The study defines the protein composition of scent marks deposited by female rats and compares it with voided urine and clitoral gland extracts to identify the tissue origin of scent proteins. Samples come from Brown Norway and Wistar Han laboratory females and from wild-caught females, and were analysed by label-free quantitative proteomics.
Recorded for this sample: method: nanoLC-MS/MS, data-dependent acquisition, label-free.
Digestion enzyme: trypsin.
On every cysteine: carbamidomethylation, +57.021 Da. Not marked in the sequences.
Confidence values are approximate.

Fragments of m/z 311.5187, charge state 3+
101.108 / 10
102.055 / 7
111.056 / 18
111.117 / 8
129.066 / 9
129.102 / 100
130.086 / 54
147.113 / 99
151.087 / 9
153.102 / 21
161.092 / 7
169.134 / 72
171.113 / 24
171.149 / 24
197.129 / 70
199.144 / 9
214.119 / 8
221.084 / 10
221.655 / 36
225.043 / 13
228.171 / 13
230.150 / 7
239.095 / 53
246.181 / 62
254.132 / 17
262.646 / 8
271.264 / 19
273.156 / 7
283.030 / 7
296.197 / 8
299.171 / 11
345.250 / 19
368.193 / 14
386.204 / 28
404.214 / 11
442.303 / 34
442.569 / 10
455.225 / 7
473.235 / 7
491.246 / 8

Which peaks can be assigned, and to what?
- y1, 147.11
- y2, 246.18
- y3, 345.25
- y4, 442.30
- y4++, 221.66
- b2, 230.15
- b4, 404.21
- b5, 491.25
- y1-H2O, 129.10
- y1-NH3, 130.09
- y2-H2O, 228.17
- b3-H2O, 299.17
- b4-H2O, 386.20
- b5-H2O, 473.24
- a1, 101.11
- internal-PV-CO, 169.13
- internal-VV-CO, 171.15
- internal-PV, 197.13
- internal-VV, 199.14
- internal-PVV, 296.20

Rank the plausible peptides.
KTSSSPVVK
Estimated probability: 99%

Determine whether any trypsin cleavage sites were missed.
1: after K1.